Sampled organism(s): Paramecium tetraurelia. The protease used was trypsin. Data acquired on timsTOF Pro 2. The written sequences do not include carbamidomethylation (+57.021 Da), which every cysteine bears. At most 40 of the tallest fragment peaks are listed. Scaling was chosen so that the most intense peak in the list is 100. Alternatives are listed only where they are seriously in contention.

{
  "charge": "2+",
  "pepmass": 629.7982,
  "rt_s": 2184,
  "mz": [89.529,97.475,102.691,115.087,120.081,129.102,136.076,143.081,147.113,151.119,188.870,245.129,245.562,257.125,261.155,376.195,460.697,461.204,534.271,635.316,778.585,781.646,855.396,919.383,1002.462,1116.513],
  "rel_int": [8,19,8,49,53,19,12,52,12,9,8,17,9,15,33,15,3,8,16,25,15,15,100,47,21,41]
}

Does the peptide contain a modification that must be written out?
None.

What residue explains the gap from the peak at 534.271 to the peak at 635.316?
A residue mass of 101.048, that of threonine (T), matches the observed gap of 101.045.

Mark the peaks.
y_1 +K (147.113) | y_2 +N (261.155) | y_4 +CI (534.271) | y_5 +T (635.316) | y_7 +GY (855.396) | y_8 +F (1002.462) | y_10 +GG (1116.513) | b_2 +AA (143.081) | b_4 +GG (257.125) | y_1-18 (129.102) | a_2 (115.087) | imm F (120.081) | imm Y (136.076)

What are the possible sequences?
AAGGFGYTCINK
Reliability: 99%